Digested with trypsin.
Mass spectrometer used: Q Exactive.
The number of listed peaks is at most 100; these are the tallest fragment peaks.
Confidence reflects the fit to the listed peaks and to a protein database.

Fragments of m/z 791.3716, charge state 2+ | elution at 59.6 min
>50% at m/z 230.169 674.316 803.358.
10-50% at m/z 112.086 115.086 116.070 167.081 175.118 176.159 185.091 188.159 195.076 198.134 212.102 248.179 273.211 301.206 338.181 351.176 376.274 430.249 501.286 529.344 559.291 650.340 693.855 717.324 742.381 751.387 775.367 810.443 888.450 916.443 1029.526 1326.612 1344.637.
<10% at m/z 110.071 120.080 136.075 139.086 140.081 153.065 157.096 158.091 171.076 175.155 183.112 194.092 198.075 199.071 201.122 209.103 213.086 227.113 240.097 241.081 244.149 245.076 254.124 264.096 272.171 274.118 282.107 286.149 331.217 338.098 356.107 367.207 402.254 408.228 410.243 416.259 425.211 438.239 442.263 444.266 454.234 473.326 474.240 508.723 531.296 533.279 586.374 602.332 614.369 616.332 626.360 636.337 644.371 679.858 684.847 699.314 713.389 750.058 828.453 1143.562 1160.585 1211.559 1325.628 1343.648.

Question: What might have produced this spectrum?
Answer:
#1 [TMT6plex]-AEEDEILNRS[Phospho]P (confidence 99%)

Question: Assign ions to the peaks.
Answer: 112.086 = Imm-R-NH3; 116.070 = y1; 185.091 = y2-H3PO4; 230.169 = tag ion; 273.211 = a1; 301.206 = b1; 402.254 = a2; 430.249 = b2; 531.296 = a3; 559.291 = b3; 650.340 = b9^2; 674.316 = b4; 684.847 = b10-H3PO4^2; 742.381 = prec-H3PO4^2; 775.367 = a5; 803.358 = b5; 810.443 = y7-H3PO4; 888.450 = a6; 916.443 = b6; 1029.526 = b7; 1143.562 = b8

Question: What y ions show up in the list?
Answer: y1.

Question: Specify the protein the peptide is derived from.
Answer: Calnexin (CANX, P27824), residues 574 to 584.

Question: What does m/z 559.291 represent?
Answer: m/z 559.291 is assigned as b3, that is, the first 3 residues (AEE), charge 1+.

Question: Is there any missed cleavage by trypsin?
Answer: 1 (after R9).